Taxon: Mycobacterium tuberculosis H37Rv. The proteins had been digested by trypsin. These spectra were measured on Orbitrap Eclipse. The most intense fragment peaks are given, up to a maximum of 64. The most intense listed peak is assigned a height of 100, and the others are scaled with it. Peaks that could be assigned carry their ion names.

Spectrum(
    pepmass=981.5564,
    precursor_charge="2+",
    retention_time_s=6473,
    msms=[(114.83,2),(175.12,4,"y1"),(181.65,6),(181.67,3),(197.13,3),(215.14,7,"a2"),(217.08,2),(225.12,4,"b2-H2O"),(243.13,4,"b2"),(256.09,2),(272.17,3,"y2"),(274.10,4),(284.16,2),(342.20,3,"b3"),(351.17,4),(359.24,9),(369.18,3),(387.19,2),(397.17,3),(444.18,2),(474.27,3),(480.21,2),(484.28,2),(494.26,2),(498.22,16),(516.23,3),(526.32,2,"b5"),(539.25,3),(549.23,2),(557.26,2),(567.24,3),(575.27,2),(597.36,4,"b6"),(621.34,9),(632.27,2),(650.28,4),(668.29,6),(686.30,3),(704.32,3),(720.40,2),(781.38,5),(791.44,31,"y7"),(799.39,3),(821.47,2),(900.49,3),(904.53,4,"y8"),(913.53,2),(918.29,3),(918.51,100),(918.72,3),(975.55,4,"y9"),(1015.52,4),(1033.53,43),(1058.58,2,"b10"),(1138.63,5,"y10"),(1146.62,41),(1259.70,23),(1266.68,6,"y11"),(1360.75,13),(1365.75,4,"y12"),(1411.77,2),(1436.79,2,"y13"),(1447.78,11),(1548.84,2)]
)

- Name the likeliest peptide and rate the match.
  ELVLAAVQYALPPVPEPR
Estimated probability: 0.98
Other candidates: -
Likely co-fragmented peptide: ELGDTSTLLDPTVFDAIR, 2+, precursor 982.00. Ions: y3 at 359.24; y4 at 474.27; b5 at 516.23; y5 at 621.34; y6 at 720.40; y8 at 918.51; y9 at 1033.53; y10 at 1146.62; y11 at 1259.70; y12 at 1360.75; y13 at 1447.78